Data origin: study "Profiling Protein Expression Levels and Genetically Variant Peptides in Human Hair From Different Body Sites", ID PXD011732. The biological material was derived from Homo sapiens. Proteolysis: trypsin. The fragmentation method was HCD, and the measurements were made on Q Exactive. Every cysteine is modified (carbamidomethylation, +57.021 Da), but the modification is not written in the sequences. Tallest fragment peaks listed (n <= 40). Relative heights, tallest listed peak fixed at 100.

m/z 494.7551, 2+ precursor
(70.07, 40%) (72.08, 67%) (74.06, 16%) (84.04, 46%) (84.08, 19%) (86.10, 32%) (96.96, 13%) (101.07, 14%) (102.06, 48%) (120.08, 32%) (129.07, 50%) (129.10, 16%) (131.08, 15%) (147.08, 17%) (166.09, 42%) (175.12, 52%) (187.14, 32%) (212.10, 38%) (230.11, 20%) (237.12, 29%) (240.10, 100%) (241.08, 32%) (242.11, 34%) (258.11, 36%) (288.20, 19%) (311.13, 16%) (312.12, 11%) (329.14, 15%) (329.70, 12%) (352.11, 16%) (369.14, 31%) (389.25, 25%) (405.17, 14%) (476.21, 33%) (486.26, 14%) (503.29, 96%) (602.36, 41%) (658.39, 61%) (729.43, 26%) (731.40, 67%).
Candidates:
1) EQEVNTLR: 0.99
PTMs: none
Molecular formula: C40H69N13O16
Error: -2.9 ppm
Bond coverage: 6 of 7
Neutral mass: 987.496 Da
Peak assignments:
  240.10 b2-H2O
  503.29 y4
  72.08 imm V
  731.40 y6
  175.12 y1
  102.06 a1
  84.04 imm E-H2O
  602.36 y5
  258.11 b2
  86.10 imm L/I
  241.08 b2-NH3
  369.14 b3-H2O
  389.25 y3
  230.11 a2
  288.20 y2
  74.06 imm T
  101.07 imm Q
  486.26 y4-NH3